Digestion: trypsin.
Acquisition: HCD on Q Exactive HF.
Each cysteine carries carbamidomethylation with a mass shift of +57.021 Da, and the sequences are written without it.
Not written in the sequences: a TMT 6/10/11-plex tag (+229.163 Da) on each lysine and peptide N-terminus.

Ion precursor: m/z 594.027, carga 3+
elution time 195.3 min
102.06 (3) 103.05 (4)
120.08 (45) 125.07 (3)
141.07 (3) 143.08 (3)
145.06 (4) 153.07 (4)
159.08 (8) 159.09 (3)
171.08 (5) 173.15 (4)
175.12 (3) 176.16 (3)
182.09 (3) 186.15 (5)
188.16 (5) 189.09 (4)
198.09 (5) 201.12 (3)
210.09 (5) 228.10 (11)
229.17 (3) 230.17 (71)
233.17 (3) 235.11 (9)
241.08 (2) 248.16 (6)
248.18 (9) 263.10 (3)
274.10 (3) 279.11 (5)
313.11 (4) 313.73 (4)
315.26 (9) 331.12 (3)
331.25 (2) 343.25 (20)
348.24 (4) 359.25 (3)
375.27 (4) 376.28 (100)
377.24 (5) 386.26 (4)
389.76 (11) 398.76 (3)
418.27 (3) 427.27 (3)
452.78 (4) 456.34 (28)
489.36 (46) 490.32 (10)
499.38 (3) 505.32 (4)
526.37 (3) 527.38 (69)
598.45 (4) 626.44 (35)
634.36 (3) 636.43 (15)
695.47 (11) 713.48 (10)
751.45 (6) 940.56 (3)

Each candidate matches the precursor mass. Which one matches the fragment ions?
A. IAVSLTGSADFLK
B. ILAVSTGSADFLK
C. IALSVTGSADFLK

Option B. Count of matched b and y ions: 7 for A, 9 for B and 7 for C.

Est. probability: 0.99
Fragment ions: 376.28: y(1), 489.36: y(2), 636.43: y(3), 751.45: y(4), 343.25: b(1), 456.34: b(2), 527.38: b(3), 626.44: b(4), 713.48: b(5), 359.25: y(1)-NH3, 695.47: b(5)-H2O, 940.56: b(8)-H2O, 315.26: a(1), 499.38: a(3), 598.45: a(4), 141.07: TG-H2O internal, 145.06: GS internal, 159.08: TG internal, 171.08: ST-H2O internal, 189.09: ST internal, 235.11: DF-CO internal, 263.10: DF internal, 274.10: SAD internal, 331.12: GSAD internal, 120.08: immonium F, 230.17: tag ion